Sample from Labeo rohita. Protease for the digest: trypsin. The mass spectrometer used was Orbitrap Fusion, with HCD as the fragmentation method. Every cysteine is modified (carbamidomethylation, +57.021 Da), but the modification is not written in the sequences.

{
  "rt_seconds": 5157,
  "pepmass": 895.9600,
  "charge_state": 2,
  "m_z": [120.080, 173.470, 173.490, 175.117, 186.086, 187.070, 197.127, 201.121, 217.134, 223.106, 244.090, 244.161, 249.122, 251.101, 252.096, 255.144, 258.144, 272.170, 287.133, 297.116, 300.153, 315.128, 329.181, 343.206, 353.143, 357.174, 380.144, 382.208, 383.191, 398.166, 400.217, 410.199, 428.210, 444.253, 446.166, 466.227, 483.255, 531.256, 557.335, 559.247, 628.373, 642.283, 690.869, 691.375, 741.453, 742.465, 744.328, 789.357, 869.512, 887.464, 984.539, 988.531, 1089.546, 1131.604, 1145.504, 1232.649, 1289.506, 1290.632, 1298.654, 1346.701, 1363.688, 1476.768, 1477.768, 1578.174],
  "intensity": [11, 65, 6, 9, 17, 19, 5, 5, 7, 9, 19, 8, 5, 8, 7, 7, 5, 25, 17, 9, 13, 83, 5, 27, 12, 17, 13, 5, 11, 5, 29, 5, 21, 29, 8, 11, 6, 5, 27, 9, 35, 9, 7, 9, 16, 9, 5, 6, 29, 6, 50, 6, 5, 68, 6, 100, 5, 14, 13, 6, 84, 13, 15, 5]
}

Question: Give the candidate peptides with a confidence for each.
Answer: AGGEIMTFDQLALTAPR
Confidence in the match: firm, 99%

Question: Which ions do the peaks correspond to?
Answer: 120.08 [F immonium], 175.12 [y1], 186.09 [b3], 187.07 [int. GE], 244.09 [int. DQ], 249.12 [int. TF], 255.14 [y2-NH3], 272.17 [y2], 287.13 [a4], 297.12 [b4-H2O], 300.15 [int. GEI], 315.13 [b4], 343.21 [y3], 357.17 [int. DQL], 400.22 [a5], 410.20 [b5-H2O], 428.21 [b5], 444.25 [y4], 531.26 [a6], 557.34 [y5], 559.25 [b6], 628.37 [y6], 642.28 [b7-H2O], 741.45 [y7], 789.36 [b8-H2O], 869.51 [y8], 984.54 [y9], 1131.60 [y10], 1232.65 [y11], 1363.69 [y12], 1476.77 [y13], 1477.77 [y13 isotope]